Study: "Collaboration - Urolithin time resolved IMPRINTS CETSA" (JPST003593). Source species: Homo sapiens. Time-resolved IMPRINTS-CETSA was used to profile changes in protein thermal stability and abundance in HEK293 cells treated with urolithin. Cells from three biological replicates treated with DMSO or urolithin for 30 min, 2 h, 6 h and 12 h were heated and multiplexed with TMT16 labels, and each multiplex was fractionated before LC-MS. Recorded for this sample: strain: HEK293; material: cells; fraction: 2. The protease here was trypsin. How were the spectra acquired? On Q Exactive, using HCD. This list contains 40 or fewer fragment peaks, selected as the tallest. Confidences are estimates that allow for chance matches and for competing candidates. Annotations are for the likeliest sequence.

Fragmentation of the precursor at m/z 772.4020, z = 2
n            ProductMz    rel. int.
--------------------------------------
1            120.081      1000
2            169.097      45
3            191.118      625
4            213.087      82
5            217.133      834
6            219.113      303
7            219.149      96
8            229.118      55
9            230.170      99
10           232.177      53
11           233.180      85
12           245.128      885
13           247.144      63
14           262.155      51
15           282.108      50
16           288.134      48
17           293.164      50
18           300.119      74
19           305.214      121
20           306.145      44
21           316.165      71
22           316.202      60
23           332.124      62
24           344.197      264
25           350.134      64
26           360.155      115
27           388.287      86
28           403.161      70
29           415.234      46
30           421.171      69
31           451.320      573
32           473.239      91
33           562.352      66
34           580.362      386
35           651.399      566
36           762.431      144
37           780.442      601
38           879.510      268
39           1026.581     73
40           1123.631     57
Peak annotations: 451.32 is y1+, 580.36 is y2+, 651.40 is y3+, 780.44 is y4+, 879.51 is y5+, 1026.58 is y6+, 1123.63 is y7+, 219.11 is b2+, 306.15 is b3+, 421.17 is b4+, 562.35 is y2-H2O+, 762.43 is y4-H2O+, 288.13 is b3-H2O+, 403.16 is b4-H2O+, 191.12 is a2+, 213.09 is internal DP, 217.13 is internal PF-CO, 219.15 is internal FV-CO, 229.12 is internal VE, 245.13 is internal PF, 247.14 is internal FV, 282.11 is internal SDP-H2O, 300.12 is internal SDP, 332.12 is internal FSD-H2O, 344.20 is internal PFV, 350.13 is internal FSD, 360.16 is internal DPF, 473.24 is internal PFVE, 120.08 is F immonium, 305.21 is whole tag
Match: AFSDPFVEAEK[+304.2071]
Reliability: 0.99
Modifications: a TMTpro tag on K11; Calculated monoisotopic mass: 1542.7891 Da; Mass error: +0.2 ppm; Intensity explained: 92%; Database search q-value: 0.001; From protein: Heat shock 70 kDa protein 4 (HSPA4, P34932); Position in protein: 74-84